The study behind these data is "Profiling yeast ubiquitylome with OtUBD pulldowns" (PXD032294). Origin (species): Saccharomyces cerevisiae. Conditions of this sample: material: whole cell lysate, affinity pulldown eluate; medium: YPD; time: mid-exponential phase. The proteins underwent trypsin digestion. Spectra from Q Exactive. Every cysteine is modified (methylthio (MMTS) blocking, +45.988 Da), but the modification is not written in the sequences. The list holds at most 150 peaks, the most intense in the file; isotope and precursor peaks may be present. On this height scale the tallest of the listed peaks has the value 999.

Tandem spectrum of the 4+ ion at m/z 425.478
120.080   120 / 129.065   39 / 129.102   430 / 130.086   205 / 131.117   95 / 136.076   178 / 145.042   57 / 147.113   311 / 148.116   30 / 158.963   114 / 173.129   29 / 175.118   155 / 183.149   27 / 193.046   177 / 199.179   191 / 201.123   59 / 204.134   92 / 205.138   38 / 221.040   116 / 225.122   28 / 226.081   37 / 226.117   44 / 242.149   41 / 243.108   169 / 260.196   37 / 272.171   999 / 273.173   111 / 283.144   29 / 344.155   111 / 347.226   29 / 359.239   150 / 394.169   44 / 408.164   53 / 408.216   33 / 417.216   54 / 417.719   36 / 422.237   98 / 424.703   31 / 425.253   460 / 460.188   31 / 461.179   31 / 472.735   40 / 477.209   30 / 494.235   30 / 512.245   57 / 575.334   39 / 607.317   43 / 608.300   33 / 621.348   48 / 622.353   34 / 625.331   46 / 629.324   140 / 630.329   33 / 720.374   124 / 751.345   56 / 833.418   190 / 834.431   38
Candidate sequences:
1. NQTPALLQPDHHSLK	almost certain
Calculated mass: 1697.8849 Da
Backbone bonds with an ion: 10 of 14
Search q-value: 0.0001
Source protein: Serine/threonine-protein kinase Haspin homolog ALK1 (ALK1, P43633)
Residues: 279-293
Taxon: Saccharomyces cerevisiae
Order not shown by the fragments: N1-Q2, P4-A5, L7-Q8, P9-D10
Fragment ions: [(147.11, "y1 +K"), (260.20, "y2 +L"), (347.23, "y3 +S"), (621.35, "y5 +HH"), (833.42, "y7 +PD"), (417.22, "y7²⁺"), (243.11, "b2 +NQ"), (344.16, "b3 +T"), (512.25, "b5 +PA"), (625.33, "b6 +L"), (608.30, "b11²⁺"), (129.10, "y1-H2O"), (130.09, "y1-NH3"), (408.22, "y7-H2O²⁺"), (472.74, "y8-NH3²⁺"), (720.37, "y13-NH3²⁺"), (226.08, "b2-NH3"), (494.24, "b5-H2O"), (607.32, "b6-H2O"), (148.12, "y1 13C"), (417.72, "y7²⁺ 13C"), (622.35, "y5 13C")]